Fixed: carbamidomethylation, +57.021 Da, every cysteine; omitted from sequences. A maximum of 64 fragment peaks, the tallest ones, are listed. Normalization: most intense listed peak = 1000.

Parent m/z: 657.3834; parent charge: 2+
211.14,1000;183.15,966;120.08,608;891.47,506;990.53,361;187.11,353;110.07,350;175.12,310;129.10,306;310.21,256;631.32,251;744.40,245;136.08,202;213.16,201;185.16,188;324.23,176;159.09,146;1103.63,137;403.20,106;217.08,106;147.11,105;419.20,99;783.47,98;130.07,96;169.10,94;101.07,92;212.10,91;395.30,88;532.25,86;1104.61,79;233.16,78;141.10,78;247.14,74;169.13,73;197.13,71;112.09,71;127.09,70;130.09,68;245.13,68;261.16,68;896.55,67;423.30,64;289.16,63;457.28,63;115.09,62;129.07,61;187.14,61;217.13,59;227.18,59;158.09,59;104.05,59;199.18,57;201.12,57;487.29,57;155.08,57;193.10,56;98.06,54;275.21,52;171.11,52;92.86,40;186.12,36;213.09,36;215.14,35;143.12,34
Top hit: unassigned
Observed mass: 1312.752 Da

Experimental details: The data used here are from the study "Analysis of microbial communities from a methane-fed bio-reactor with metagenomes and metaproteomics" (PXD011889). Microbial communities from a methane-fed bioreactor using selenate as the electron acceptor were studied to link community members to methane oxidation and selenate reduction. Metagenomes from biological replicates served as the protein database for metaproteomic detection of expressed proteins. The sample: organism: bioreactor microbial community (Methylocystis, Pseudoxanthomonas, Meiothermus); treatment: methane with selenate as electron acceptor. Protease used: trypsin. Instrument: Q Exactive Plus, HCD.